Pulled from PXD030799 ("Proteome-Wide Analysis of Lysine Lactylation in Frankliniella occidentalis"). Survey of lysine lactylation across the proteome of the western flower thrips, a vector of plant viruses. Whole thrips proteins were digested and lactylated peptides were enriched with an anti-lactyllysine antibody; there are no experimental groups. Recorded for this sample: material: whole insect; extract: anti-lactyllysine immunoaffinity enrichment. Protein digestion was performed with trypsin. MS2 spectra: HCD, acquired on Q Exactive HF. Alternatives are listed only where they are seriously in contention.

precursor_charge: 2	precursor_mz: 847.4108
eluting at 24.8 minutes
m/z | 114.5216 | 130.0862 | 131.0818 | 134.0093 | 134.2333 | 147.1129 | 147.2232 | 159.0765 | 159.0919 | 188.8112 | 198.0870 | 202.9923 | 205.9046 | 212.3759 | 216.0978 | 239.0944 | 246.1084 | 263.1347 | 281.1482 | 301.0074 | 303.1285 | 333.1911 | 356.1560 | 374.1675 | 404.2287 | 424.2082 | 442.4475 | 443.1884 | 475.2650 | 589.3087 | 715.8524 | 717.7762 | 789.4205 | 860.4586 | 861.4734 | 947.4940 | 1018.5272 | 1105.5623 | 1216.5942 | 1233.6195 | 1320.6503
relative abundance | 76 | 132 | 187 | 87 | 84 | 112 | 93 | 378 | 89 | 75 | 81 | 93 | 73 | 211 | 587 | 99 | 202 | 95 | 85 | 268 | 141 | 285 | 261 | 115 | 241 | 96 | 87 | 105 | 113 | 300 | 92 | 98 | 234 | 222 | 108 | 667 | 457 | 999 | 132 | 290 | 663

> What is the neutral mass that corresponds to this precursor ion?
(m/z − 1.00728) × 2 = 1692.807 Da.

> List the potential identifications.
SASQSQSASAK[+72.0211]NAAWK
Est. probability: 90%
Other contenders: none

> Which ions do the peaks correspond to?
* 130.09 = y1-NH3
* 131.08 = a2
* 147.11 = y1
* 159.08 = b2
* 159.09 = imm. W
* 198.09 = SQ-H2O internal
* 216.10 = SQ internal
* 246.11 = b3
* 303.13 = SQS internal
* 333.19 = y2
* 356.16 = b4-H2O
* 374.17 = b4
* 404.23 = y3
* 443.19 = b5-H2O
* 475.27 = y4
* 589.31 = y5
* 715.85 = y13-H2O^2
* 789.42 = y6
* 860.46 = y7
* 947.49 = y8
* 1018.53 = y9
* 1105.56 = y10
* 1216.59 = y11-NH3
* 1233.62 = y11
* 1320.65 = y12

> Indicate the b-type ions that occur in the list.
b2, b3 and b4.

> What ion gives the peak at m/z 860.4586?
m/z 860.4586: y7, the last 7 residues (AKNAAWK), charge 1+.